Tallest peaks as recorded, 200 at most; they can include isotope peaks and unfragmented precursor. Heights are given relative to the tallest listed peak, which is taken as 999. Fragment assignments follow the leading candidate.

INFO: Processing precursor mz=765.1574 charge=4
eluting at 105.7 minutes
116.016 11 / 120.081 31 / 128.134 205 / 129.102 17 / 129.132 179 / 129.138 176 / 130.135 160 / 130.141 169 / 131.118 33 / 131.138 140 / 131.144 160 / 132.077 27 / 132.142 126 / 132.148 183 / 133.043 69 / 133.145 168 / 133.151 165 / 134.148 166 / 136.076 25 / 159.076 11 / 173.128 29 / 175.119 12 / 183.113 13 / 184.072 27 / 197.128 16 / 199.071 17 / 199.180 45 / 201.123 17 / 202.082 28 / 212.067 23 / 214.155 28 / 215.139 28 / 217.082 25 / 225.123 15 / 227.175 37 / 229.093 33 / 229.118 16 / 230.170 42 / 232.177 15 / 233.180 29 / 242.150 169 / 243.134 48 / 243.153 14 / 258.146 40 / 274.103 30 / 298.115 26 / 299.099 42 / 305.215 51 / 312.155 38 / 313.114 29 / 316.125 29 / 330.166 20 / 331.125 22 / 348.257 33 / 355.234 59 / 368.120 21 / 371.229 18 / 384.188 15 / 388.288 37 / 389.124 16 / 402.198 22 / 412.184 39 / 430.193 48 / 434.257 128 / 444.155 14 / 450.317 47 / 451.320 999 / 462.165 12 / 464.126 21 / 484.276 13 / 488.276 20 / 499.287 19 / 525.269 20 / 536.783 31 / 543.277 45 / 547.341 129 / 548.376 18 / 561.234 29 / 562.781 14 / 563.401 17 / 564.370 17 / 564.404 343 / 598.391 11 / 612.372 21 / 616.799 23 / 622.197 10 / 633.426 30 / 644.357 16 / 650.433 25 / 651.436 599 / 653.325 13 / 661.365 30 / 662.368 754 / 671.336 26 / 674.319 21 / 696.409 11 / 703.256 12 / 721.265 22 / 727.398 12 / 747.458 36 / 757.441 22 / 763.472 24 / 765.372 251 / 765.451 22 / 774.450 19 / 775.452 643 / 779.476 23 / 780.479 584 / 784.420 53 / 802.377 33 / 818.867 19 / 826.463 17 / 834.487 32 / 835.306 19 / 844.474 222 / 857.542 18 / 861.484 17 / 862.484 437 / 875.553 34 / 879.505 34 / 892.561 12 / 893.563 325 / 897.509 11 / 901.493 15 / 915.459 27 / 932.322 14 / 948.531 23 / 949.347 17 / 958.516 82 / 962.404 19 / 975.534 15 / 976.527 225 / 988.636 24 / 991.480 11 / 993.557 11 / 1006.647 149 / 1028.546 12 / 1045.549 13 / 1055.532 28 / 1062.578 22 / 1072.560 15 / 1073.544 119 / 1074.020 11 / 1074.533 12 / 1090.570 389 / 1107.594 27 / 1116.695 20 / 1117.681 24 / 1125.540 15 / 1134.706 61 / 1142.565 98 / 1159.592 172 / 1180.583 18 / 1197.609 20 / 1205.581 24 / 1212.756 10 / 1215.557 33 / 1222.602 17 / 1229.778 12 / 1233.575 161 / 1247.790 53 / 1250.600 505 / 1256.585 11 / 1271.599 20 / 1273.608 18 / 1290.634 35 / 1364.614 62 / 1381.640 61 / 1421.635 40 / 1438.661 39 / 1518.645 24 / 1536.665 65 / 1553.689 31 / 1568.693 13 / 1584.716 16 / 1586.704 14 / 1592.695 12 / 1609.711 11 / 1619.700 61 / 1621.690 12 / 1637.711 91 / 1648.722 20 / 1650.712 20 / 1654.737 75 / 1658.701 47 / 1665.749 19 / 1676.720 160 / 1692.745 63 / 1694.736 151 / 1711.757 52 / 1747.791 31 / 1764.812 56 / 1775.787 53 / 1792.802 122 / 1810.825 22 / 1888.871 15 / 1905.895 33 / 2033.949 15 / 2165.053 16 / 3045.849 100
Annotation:
  451.32 y1 +K[TMTpro]
  564.40 y2 +L
  651.44 y3 +S
  780.48 y4 +E
  893.56 y5 +L
  1006.65 y6 +L
  1134.71 y7 +Q
  1247.79 y8 +L
  434.26 b1 +[TMTpro]-E
  547.34 b2 +L
  662.37 b3 +D
  775.45 b4 +L
  862.48 b5 +S
  976.53 b6 +N
  1090.57 b7 +N
  1250.60 b8 +C[Carbamidomethyl]
  1381.64 b9 +M
  1438.66 b10 +G
  1553.69 b11 +D
  1654.74 b12 +T
  1711.76 b13 +G
  1810.83 b14 +V
  2165.05 b17 +LQL
  633.43 y3-H2O
  875.55 y5-H2O
  988.64 y6-H2O
  1116.70 y7-H2O
  1117.68 y7-NH3
  1229.78 y8-H2O
  644.36 b3-H2O
  757.44 b4-H2O
  844.47 b5-H2O
  958.52 b6-H2O
  1072.56 b7-H2O
  1073.54 b7-NH3
  1233.58 b8-NH3
  1364.61 b9-NH3
  1421.64 b10-NH3
  1536.67 b11-NH3
  1637.71 b12-NH3
  1694.74 b13-NH3
  1792.80 b14-H2O
  1905.90 b15-H2O
  2033.95 b16-H2O
  747.46 a4
  834.49 a5
  948.53 a6
  1062.58 a7
  1222.60 a8
  159.08 internal TG
  173.13 internal LS-CO
  183.11 internal LS-H2O
  184.07 internal SN-H2O
  199.07 internal DT-H2O
  199.18 internal LL-CO
  201.12 internal LS
  202.08 internal SN
  214.16 internal LQ-CO
  215.14 internal LE-CO
  217.08 internal DT
  225.12 internal LE-H2O
  227.18 internal LL
  229.09 internal NN
  229.12 internal LD
  242.15 internal LQ
  243.13 internal LE
  258.15 internal TGV
  274.10 internal GDT
  298.12 internal SNN-H2O
  312.16 internal LES-H2O
  316.13 internal SNN
  330.17 internal LES
  331.13 internal GDTG
  355.23 internal LQL
  371.23 internal TGVL
  389.12 internal NNC[Carbamidomethyl]
  430.19 internal DLSN
  464.13 internal C[Carbamidomethyl]MGD
  484.28 internal QLLE
  133.04 imm. C(cam)
  305.22 intact tag
  128.13 tag reporter
  129.13 tag reporter
  129.14 tag reporter
  130.14 tag reporter
  130.14 tag reporter
  131.14 tag reporter
  131.14 tag reporter
  132.14 tag reporter
  132.15 tag reporter
  133.15 tag reporter
  133.15 tag reporter
  134.15 tag reporter
  243.15 internal LQ M+1
Best match: [TMTpro]-ELDLSNNC[Carbamidomethyl]MGDTGVLQLLESLK[TMTpro] [99%]
Theoretical neutral mass: 3056.6019 Da; Error: -0.5 ppm; Backbone bonds with an ion: 21 of 21; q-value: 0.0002; Organism: Rattus norvegicus; Order not shown by the fragments: none

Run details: Material from Rattus norvegicus was analysed. Sample details: material: hippocampus; time: aged (70 weeks old at start); tmt mix: ethanol gavage and water gavage rats; fraction: 6. For digestion, trypsin was used. Note that the instrument was Q Exactive HF.